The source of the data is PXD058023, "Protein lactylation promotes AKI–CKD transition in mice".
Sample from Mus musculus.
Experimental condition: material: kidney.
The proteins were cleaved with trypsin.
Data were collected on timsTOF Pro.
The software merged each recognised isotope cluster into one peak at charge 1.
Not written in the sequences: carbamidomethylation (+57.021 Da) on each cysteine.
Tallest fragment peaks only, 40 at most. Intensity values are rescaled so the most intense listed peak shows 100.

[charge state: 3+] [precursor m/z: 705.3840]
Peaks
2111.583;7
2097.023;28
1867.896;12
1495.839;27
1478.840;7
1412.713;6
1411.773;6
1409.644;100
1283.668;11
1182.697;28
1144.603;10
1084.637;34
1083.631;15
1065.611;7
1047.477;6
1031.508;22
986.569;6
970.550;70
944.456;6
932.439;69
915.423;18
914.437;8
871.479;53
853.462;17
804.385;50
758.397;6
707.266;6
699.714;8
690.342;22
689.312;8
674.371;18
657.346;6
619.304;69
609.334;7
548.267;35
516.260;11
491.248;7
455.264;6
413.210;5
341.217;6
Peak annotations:
491.248: y4
548.267: y5
619.304: y6
690.342: y7
804.385: y8
932.439: y9
1031.508: y10
516.260: y10++
1144.603: y11
657.346: b6
871.479: b7
970.550: b8
1083.631: b9
1182.697: b10
1495.839: b13
914.437: y9-H2O
915.423: y9-NH3
853.462: b7-H2O
1065.611: b9-H2O
699.714: p-NH3+++
341.217: internal-LVQ
455.264: internal-LVQN
Best candidate: VLVEDTK(hib)VLVQNAAGSQEK
P(correct): 90%
Also possible: none
Molecular formula: C91H156N24O33
Precursor mass error: +1.7 ppm
Backbone bonds with an ion: 10 of 18
Source protein: Talin-1 (Tln1, P26039)
Neutral mass: 2113.130 Da
Residues whose order the peaks leave open: V1-T6, S16-K19